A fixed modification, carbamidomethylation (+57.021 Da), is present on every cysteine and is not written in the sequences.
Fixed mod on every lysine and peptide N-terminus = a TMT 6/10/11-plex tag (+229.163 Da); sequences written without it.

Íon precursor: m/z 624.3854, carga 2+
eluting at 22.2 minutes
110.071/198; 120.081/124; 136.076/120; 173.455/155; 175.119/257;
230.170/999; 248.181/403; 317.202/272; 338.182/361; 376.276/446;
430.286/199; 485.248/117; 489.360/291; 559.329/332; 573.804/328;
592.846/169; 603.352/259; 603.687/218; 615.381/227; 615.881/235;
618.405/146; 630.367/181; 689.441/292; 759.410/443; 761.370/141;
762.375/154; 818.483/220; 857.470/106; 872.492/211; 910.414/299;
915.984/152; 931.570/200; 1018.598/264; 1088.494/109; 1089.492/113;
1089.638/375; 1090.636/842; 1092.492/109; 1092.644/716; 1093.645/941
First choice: SLEAELK (confidence 0.99)
Mass error: +1.9 ppm
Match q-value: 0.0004
Protein match: Cilia- and flagella-associated protein 43 (CFAP43, Q8NDM7)
Position in protein: 1181-1187
Species: Homo sapiens
Measured neutral mass: 1246.756 Da
Residues the ladder does not order: none
Peak identities: 376.276 y1 | 489.360 y2 | 618.405 y3 | 689.441 y4 | 818.483 y5 | 931.570 y6 | 317.202 b1 | 430.286 b2 | 559.329 b3 | 630.367 b4 | 759.410 b5 | 872.492 b6 | 615.381 precursor-H2O++ | 230.170 whole tag | 615.881 precursor-H2O++ M+1

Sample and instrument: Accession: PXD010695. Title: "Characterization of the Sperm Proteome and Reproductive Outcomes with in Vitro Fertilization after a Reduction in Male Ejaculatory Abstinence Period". Sample species: Homo sapiens. The sample: material: sperm from semen; clinical group: normal. enzyme=trypsin. MS instrument: Orbitrap Fusion | fragmentation: HCD.